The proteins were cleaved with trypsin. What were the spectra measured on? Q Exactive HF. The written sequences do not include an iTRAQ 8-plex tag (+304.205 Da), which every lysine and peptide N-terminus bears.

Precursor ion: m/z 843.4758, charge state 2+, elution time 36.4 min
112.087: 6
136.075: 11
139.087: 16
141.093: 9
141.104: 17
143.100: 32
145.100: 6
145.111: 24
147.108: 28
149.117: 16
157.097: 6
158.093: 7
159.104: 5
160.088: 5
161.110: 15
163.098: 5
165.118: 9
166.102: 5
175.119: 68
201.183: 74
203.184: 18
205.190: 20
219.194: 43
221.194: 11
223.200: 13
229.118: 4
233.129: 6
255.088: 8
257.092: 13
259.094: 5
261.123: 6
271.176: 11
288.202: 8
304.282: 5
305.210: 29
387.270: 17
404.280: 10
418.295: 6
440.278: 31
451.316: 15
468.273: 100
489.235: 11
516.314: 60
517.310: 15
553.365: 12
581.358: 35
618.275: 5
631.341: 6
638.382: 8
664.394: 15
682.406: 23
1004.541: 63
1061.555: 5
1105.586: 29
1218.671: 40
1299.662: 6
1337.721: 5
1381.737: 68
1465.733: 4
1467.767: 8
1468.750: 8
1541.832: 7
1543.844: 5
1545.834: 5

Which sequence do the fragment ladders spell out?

Precursor at m/z 843.4758 and 2+, hence neutral mass 1684.937 Da.

The y ladder begins at 19.018 (water plus a proton) and is read from the C-terminus:
y1 175.119: +156.101 = R
y2 288.202: +113.083 = L/I
y3 387.270: +99.068 = V
y4 516.314: +129.044 = E
y5 631.341: +115.027 = D
y? 1004.541: +373.200 = a stretch of undetermined residues
y? 1105.586: +101.045 = T
y? 1218.671: +113.085 = L/I
Intact peptide (MH+) less the final y ion: 467.27 = Y with the terminal +304.21

Here is the b series, read from the N-terminus and starting from a proton (1.007):
b1 468.273: +467.266 = Y with the terminal +304.21
b2 581.358: +113.085 = L/I
b3 682.406: +101.048 = T
b? 1299.662: +617.256 = a stretch of undetermined residues
From the end of the b ladder to the whole peptide (MH+, less water): 368.27 = a stretch of undetermined residues

Reading, N- to C-terminus: YLT[gap 373.200]DEVLR (unresolved stretches are given as masses). Each L may be isoleucine.

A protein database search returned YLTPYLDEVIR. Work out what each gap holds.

The gap of 373.200 is PYL, calculated 373.200.
Whole peptide: calculated 1684.934 Da, measured 1684.937.

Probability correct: 0.99
Identified fragments:
mz,ion
468.273,b1
175.119,y1
1004.541,y8
516.314,y4
1218.671,y10
581.358,b2
440.278,a1
1105.586,y9
305.210,tag ion
682.406,b3
387.270,y3
664.394,b3-H2O
553.365,a2
489.235,int(PYLD)
271.176,y2-NH3
136.075,imm(Y)
288.202,y2
158.093,y1-NH3
233.129,int(PY-CO)
631.341,y5
1299.662,b8
112.087,imm(R-NH3)
261.123,int(PY)
618.275,int(PYLDE)
229.118,int(LD)